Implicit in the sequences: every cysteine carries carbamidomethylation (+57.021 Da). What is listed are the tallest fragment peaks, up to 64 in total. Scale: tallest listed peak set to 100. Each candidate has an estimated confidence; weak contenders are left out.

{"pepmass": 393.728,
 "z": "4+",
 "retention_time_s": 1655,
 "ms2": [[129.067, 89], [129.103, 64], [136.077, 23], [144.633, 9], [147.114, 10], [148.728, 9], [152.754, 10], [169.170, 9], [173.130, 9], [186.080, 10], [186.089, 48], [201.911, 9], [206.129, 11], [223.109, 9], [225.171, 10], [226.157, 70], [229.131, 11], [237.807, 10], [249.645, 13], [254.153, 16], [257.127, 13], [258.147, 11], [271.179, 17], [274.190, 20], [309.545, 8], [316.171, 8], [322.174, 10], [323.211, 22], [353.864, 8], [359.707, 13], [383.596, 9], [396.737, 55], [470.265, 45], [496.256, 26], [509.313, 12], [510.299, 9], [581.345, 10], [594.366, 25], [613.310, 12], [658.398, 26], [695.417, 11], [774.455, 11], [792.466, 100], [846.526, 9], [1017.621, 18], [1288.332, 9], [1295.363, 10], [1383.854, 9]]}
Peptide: GAGAGAGLPKPPKPPEK
Probability correct: 0.99
Competing matches: none
Mods: none
Monoisotopic mass: 1570.8831 Da
Bond coverage: 9 of 16
Species: Trichoplusia ni
Measured neutral mass: 1570.883 Da
Order not shown by the fragments: G1-A2, G5-A6, G7-L8, P9-K10, P12-K13, P14-E16
Annotation: 147.114 -> y1; 470.265 -> y4; 695.417 -> y6; 792.466 -> y7; 396.737 -> y7²⁺; 1017.621 -> y9; 509.313 -> y9²⁺; 594.366 -> y11²⁺; 658.398 -> y13²⁺; 129.067 -> b2; 186.089 -> b3; 257.127 -> b4; 129.103 -> y1-H2O; 258.147 -> y2-H2O; 774.455 -> y7-H2O; 229.131 -> a4; 226.157 -> internal-PK; 323.211 -> internal-PKP

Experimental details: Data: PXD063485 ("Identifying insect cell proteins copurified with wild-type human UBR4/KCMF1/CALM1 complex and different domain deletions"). The sample derives from Trichoplusia ni. Digest: trypsin. Data were collected with HCD fragmentation on Orbitrap Exploris 480.